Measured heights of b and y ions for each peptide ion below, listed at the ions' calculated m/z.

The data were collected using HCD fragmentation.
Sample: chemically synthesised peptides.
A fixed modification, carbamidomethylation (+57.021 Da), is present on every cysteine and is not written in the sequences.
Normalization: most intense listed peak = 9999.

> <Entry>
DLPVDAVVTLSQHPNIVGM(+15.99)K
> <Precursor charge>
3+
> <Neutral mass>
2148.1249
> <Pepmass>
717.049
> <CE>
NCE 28
m/e	Relative intensity	Annotation
147.113	551	y(1)
229.118	2573	b(2)
294.148	144	y(2)
326.171	1096	b(3)
351.170	1073	y(3)
425.239	375	b(4)
450.238	290	y(4)
456.242	317	y(8)++
563.787	1104	y(10)++
611.304	572	b(6)
620.329	1150	y(11)++
670.853	2806	y(12)++
677.365	177	y(6)
720.387	5549	y(13)++
769.922	3401	y(14)++
774.418	2250	y(7)
805.440	2879	y(15)++
809.440	168	b(8)
862.954	9999	y(16)++
911.477	727	y(8)
912.488	3041	y(17)++
961.014	8585	y(18)++
1126.567	616	y(10)
1340.699	329	y(12)

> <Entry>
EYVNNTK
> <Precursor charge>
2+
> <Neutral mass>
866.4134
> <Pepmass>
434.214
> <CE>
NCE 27
m/e	Relative intensity	Annotation
147.113	1083	y(1)
248.160	1117	y(2)
288.161	1568	y(5)++
293.113	428	b(2)
362.203	1549	y(3)
369.693	401	y(6)++
476.246	9999	y(4)
575.315	7270	y(5)
738.378	492	y(6)

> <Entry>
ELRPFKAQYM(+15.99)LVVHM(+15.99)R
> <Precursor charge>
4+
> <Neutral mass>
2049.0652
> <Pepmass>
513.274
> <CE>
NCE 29
m/e	Relative intensity	Annotation
175.119	1699	y(1)
230.110	2627	y(3)++
243.134	468	b(2)
279.644	2219	y(4)++
322.154	1562	y(2)
329.179	598	y(5)++
385.721	366	y(6)++
399.235	2317	b(3)
421.748	1996	b(7)++
427.553	1991	b(10)+++
459.213	7548	y(3)
485.777	739	b(8)++
496.288	507	b(4)
498.271	674	b(12)+++
540.770	3069	y(8)++
551.286	783	y(13)+++
558.282	9999	y(4)
567.309	1349	b(9)++
576.980	427	b(14)+++
604.799	1160	y(9)++
640.318	2217	y(10)++
640.826	5537	b(10)++
643.356	2090	b(5)
657.350	2081	y(5)
697.368	7123	b(11)++
704.365	901	y(11)++
746.903	2440	b(12)++
770.434	626	y(6)
771.451	2890	b(6)
796.437	1234	b(13)++
842.488	541	b(7)

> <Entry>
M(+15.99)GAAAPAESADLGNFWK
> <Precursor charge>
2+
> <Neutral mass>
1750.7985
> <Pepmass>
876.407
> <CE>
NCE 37
m/e	Relative intensity	Annotation
147.113	655	y(1)
205.064	8744	b(2)
276.101	9999	b(3)
333.192	2115	y(2)
347.138	4599	b(4)
418.175	910	b(5)
480.261	1183	y(3)
515.228	60	b(6)
519.256	82	y(9)++
594.303	910	y(4)
651.325	2285	y(5)
667.822	112	y(12)++
715.308	69	b(8)
764.409	2265	y(6)
879.436	886	y(7)
950.473	500	y(8)
1037.505	943	y(9)
1166.548	504	y(10)
1237.585	501	y(11)
1334.638	2101	y(12)
1405.675	285	y(13)
1476.712	69	y(14)

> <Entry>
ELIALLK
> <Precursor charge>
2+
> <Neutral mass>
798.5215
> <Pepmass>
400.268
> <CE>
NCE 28
m/e	Relative intensity	Annotation
147.113	1900	y(1)
243.134	721	b(2)
260.197	3335	y(2)
279.205	1384	y(5)++
373.281	3103	y(3)
444.318	9999	y(4)
557.402	5624	y(5)
670.486	229	y(6)

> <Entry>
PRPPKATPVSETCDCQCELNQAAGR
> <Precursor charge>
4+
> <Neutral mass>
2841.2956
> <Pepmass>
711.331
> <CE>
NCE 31
m/e	Relative intensity	Annotation
175.119	453	y(1)
232.140	804	y(2)
254.161	860	b(2)
303.178	1166	y(3)
374.215	1260	y(4)
374.727	282	b(7)++
472.787	580	b(9)++
502.273	1010	y(5)
512.921	263	b(14)+++
566.264	224	b(15)+++
580.825	633	b(11)++
616.316	2373	y(6)
631.349	997	b(12)++
662.294	394	b(17)+++
711.364	9999	b(13)++
729.400	1610	y(7)
768.877	2071	b(14)++
848.893	1011	b(15)++
858.443	1214	y(8)
912.922	1237	b(16)++
992.937	333	b(17)++
1018.473	1019	y(9)
1057.459	621	b(18)++

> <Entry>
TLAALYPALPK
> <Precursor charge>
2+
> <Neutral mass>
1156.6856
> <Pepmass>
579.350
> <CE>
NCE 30
m/e	Relative intensity	Annotation
147.113	3342	y(1)
215.139	9999	b(2)
244.166	3715	y(2)
286.176	5473	b(3)
357.213	1855	b(4)
470.297	793	b(5)
525.340	5209	y(5)
688.403	4973	y(6)
801.487	3569	y(7)
872.524	4106	y(8)
943.561	8896	y(9)

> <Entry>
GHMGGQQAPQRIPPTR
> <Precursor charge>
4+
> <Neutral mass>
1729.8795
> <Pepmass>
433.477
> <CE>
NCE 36
m/e	Relative intensity	Annotation
175.119	7475	y(1)
195.088	3423	b(2)
284.618	1405	b(6)++
322.194	362	y(8)+++
326.128	1421	b(3)
373.219	1987	y(3)
383.150	549	b(4)
440.171	1767	b(5)
470.272	3803	y(4)
482.788	9999	y(8)++
518.307	2737	y(9)++
568.230	1654	b(6)
582.336	1222	y(10)++
583.356	1183	y(5)
696.288	632	b(7)